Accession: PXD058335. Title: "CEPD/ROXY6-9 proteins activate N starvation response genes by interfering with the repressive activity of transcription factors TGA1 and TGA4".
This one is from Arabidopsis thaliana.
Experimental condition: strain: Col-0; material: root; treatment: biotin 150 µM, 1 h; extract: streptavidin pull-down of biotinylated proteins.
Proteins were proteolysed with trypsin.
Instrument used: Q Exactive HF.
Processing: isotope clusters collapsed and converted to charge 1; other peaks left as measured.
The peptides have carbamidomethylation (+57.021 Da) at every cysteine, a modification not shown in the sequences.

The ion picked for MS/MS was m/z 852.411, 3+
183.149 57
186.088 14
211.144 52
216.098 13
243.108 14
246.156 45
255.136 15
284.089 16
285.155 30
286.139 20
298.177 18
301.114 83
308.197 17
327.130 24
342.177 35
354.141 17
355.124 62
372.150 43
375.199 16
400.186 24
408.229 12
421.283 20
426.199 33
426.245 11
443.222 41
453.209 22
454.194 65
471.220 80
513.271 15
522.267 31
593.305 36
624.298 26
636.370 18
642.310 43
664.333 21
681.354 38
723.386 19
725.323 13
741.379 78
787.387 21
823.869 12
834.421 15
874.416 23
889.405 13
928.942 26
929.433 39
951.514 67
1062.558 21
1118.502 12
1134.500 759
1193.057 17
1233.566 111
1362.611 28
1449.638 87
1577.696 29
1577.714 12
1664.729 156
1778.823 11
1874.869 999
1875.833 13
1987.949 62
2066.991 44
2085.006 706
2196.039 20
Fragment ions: 246.156 (y2), 375.199 (y3), 522.267 (y4), 593.305 (y5), 787.387 (y7), 874.416 (y8), 1134.500 (y10), 1233.566 (y11), 1362.611 (y12), 1449.638 (y13), 725.323 (y13++), 1577.696 (y14), 1664.729 (y15), 889.405 (y16++), 1874.869 (y17), 1987.949 (y18), 2085.006 (y19), 1193.057 (y22++), 285.155 (b3), 342.177 (b4), 471.220 (b5), 681.354 (b7), 823.869 (y15-H2O++), 928.942 (y17-H2O++), 929.433 (y17-NH3++), 2066.991 (y19-H2O), 2196.039 (y20-H2O), 453.209 (b5-H2O), 454.194 (b5-NH3), 664.333 (b7-NH3), 443.222 (a5), 183.149 (internal PL-CO), 186.088 (internal AN), 211.144 (internal PL), 216.098 (internal SQ), 243.108 (internal ANG), 298.177 (internal PLS), 301.114 (internal NGE), 308.197 (internal PLP), 372.150 (internal ANGE), 421.283 (internal PLPL), 636.370 (internal PLPLSQ), 642.310 (internal PLSQSE)
Peptide candidates:
1. VANGEPLPLSQSEVPM[+31.9898]SGHAFEAR	fairly high, 90%
Mods: dioxidation on M16 | Share of listed intensity explained: 89% | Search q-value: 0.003 | Neutral mass: 2554.211 Da